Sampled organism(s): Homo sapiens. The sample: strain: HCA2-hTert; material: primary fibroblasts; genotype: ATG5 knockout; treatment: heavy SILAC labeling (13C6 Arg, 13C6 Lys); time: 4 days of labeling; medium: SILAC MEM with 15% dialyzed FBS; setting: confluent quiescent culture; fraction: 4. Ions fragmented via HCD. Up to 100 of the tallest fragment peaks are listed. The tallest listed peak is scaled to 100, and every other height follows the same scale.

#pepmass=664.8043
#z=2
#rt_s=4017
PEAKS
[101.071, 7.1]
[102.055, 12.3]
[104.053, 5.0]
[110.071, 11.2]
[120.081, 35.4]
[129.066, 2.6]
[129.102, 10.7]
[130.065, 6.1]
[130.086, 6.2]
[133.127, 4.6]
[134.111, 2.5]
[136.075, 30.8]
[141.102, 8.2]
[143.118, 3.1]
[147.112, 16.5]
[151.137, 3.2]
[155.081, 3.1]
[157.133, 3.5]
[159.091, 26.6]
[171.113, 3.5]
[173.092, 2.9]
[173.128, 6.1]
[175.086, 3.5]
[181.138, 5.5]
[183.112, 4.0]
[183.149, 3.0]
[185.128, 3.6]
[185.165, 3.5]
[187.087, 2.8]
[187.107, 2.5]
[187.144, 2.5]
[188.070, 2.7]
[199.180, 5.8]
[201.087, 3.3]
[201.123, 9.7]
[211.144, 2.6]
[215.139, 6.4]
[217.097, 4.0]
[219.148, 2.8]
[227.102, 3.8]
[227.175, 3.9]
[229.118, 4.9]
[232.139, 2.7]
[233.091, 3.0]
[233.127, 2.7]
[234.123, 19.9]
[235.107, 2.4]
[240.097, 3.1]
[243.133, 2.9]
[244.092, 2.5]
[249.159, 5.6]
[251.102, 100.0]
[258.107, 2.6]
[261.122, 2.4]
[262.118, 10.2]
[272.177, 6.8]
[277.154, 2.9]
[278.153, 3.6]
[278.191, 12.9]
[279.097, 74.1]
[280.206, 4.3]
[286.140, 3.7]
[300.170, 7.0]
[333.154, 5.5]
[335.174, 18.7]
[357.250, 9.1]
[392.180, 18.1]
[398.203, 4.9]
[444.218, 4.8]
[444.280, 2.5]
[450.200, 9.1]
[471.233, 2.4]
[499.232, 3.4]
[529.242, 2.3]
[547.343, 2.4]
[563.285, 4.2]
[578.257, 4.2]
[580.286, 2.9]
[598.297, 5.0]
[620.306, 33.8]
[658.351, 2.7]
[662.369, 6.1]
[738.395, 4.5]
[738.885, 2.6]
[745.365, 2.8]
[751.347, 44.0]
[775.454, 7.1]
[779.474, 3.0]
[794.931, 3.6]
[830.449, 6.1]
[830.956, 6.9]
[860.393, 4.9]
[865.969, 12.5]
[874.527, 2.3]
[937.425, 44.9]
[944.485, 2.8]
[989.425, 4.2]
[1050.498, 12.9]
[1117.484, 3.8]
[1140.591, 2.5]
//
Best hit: DYLWMGLDGMK
Match confidence: 99%
Modified residues: none; Calculated monoisotopic mass: 1327.5941 Da; Mass error: -0.0 ppm; Organism: Homo sapiens; Neutral mass: 1327.594 Da
Fragment ions: [(104.053, "imm M"), (129.102, "y1-H2O"), (130.086, "y1-NH3"), (136.075, "imm Y"), (143.118, "internal GL-CO"), (147.112, "y1"), (159.091, "imm W"), (171.113, "internal GL"), (201.123, "internal LD-CO"), (229.118, "internal LD"), (249.159, "internal YL-CO"), (251.102, "a2"), (272.177, "internal LW-CO"), (277.154, "internal YL"), (278.153, "y2"), (279.097, "b2"), (286.140, "internal GLD"), (300.170, "internal LW"), (335.174, "y3"), (392.180, "b3"), (450.200, "y4"), (563.285, "y5"), (578.257, "b4"), (620.306, "y6"), (751.347, "y7"), (937.425, "y8")]